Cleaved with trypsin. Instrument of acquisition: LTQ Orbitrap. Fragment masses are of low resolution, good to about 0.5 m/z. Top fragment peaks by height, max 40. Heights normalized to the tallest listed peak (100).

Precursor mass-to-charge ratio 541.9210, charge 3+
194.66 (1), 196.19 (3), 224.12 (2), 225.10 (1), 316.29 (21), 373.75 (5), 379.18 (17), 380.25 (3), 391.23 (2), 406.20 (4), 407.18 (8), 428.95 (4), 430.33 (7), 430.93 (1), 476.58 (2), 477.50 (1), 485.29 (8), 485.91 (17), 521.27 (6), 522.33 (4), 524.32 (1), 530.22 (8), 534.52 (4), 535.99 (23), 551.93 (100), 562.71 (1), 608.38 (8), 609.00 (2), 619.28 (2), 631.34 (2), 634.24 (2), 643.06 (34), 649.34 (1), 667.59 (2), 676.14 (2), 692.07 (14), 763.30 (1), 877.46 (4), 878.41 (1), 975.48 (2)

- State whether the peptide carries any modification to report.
  The answer is yes: phosphorylation on S3.

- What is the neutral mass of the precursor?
  M = (m/z − 1.00728) × 3 = 1622.741 Da.

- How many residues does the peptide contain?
  13 residues.

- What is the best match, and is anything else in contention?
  {"QLS[Phospho]IDQLDNEGRR": "99%"}

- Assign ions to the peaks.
  551.93,y9++
643.06,y11-H3PO4++
535.99,p-H2O+++
316.29,y5++
692.07,y11++
485.29,y8-H2O++
608.38,y10++
430.33,y7++
373.75,y6++
428.95,y11-H3PO4+++
406.20,y10+++
224.12,b2-H2O

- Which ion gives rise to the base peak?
  The peak at m/z 551.93 comes from y9++, that is, the last 9 residues (DQLDNEGRR), charge 2+.

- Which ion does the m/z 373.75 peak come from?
  What appears at m/z 373.75 is y6++, namely the last 6 residues (DNEGRR), charge 2+.